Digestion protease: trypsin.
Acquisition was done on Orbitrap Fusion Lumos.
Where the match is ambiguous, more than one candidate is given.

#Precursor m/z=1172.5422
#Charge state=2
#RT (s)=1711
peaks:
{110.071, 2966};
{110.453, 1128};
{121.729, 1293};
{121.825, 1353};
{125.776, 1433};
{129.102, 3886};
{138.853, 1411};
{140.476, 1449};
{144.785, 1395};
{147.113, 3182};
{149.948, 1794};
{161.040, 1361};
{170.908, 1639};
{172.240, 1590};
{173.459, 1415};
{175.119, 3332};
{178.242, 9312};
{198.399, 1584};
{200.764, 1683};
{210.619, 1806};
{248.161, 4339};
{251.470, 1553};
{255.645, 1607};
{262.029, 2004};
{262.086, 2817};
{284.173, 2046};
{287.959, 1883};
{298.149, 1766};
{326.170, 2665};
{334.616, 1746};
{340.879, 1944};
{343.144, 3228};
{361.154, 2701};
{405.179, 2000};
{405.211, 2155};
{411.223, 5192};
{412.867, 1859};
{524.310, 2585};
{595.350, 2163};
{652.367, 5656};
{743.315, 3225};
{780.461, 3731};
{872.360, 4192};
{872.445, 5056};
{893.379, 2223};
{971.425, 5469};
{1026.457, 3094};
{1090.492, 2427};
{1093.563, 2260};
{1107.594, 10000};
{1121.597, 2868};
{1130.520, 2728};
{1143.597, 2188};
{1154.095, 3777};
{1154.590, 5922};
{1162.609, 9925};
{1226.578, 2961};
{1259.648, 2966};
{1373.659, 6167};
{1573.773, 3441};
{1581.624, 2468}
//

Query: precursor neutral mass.
Multiplying (m/z − 1.00728) by 2 gives a neutral mass of 2343.070 Da.

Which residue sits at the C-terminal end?
K = lysine.

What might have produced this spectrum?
{"C(+57.02)TVESGHTVFESDDKGALYTK": "very strong"}

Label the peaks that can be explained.
1373.66 y12 | 652.37 y6 | 971.43 b9 | 411.22 y3 | 248.16 y2 | 872.36 b8 | 129.10 y1-H2O | 780.46 y7 | 1573.77 y14 | 343.14 b3-H2O | 147.11 y1 | 110.07 imm(H) | 262.09 b2 | 361.15 b3 | 524.31 y4 | 1090.49 b20-H2O^2 | 595.35 y5 | 405.21 int. GALY

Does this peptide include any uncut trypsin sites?
1 skipped, after K15.

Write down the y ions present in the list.
y1, y2, y3, y4, y5, y6, y7, y12 and y14.

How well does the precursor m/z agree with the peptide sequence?
Expected m/z 1172.5417; deviation +0.4 ppm.